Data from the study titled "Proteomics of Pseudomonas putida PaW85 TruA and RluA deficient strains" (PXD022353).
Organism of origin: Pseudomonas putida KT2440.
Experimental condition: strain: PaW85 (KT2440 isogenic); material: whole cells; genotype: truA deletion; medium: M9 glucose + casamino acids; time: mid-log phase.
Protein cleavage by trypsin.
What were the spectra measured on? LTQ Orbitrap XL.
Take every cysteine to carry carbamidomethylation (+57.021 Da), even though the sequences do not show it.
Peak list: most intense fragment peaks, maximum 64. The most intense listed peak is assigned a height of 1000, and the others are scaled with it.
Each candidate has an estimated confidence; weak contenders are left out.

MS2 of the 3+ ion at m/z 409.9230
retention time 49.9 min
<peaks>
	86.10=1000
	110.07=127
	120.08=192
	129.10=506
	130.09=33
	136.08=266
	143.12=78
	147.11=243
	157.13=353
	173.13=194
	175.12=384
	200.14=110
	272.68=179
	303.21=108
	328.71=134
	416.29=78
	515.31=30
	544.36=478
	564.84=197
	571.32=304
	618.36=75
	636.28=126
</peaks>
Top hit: VVRESIGAIKR
Est. probability: 50%
Runners-up: VVRESLGAIKR (confidence 50%)
I/L variants: identical fragment masses.
Precursor neutral mass: 1226.747 Da
Fragment ions, taking the likeliest candidate: {"175.12": "y1", "303.21": "y2", "416.29": "y3", "544.36": "y5", "272.68": "y5++", "515.31": "y9++", "564.84": "y10++", "571.32": "b5", "200.14": "y3-NH3++", "86.10": "imm(L/I)"}